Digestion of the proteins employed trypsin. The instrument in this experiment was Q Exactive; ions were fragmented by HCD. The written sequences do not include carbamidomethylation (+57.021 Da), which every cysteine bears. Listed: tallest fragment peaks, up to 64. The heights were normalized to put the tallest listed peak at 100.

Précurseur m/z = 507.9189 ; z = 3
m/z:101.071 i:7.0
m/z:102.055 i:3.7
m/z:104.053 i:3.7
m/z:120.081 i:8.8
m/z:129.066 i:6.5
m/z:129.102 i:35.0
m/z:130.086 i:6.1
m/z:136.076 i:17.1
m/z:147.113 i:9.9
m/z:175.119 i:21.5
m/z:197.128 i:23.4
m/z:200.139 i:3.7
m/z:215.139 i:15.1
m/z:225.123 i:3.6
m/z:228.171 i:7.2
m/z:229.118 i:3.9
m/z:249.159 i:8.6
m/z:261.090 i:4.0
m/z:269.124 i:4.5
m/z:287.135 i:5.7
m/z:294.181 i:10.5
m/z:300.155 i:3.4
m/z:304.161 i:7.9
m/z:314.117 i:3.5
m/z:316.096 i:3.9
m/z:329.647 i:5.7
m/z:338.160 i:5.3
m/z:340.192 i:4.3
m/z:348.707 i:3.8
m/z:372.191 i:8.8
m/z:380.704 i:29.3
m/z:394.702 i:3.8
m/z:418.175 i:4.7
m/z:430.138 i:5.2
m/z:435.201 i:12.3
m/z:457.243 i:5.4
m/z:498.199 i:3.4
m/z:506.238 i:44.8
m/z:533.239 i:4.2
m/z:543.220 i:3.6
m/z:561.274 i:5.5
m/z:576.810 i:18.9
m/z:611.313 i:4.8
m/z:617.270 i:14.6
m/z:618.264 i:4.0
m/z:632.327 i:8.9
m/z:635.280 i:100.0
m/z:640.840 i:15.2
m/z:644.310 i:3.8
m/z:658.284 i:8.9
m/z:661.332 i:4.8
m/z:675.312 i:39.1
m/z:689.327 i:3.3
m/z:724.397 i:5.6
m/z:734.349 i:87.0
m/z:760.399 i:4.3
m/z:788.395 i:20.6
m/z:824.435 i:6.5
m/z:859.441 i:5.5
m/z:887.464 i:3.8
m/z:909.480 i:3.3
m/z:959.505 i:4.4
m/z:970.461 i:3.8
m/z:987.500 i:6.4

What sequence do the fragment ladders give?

The neutral mass of the precursor (m/z 507.9189, 3+) is 1520.735 Da.

y-ion ladder, read starting at the C-terminus, from H2O plus a proton (19.018):
y1 175.119: +156.101 = R
y2 304.161: +129.042 = E
y3 435.201: +131.040 = M
y4 506.238: +71.037 = A
y5 635.280: +129.042 = E
y6 734.349: +99.069 = V
The whole peptide (MH+) lies 787.39 above the last y ion, matching a gap (residues unknown)

b-ion series, N-terminus onward, starting at 1.007 (a proton):
b2 228.171: +227.164 = a gap (could be K + V, in either order)
b ion 561.274: +333.103 = a gap (could be M(+15.99) + W, in either order)
b ion 675.312: +114.038 = N
b ion 788.395: +113.083 = L/I
b ion 887.464: +99.069 = V

Reading, N- to C-terminus: {227.164}{333.103}NLVEAMER (unresolved stretches are given as masses). Read L as L or I.

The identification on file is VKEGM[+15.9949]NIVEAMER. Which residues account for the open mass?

227.164 = VK (calculated 227.163)
333.103 = EGM[+15.9949] (calculated 333.099)
Peptide mass: 1520.733 Da (calculated).

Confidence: 98%
Annotated peaks: [(102.055, "E immonium"), (104.053, "M immonium"), (175.119, "y_1"), (228.171, "b_2"), (229.118, "internal-VE"), (261.090, "internal-ME"), (287.135, "y_2-NH3"), (300.155, "internal-VEA"), (304.161, "y_2"), (329.647, "b_6-NH3²⁺"), (338.160, "b_6²⁺"), (394.702, "b_7²⁺"), (418.175, "y_3-NH3"), (435.201, "y_3"), (506.238, "y_4"), (561.274, "b_5"), (611.313, "b_6-CH4SO"), (617.270, "y_5-H2O"), (635.280, "y_5"), (658.284, "b_6-NH3"), (675.312, "b_6"), (724.397, "b_7-CH4SO"), (734.349, "y_6"), (760.399, "a_7"), (788.395, "b_7"), (887.464, "b_8")]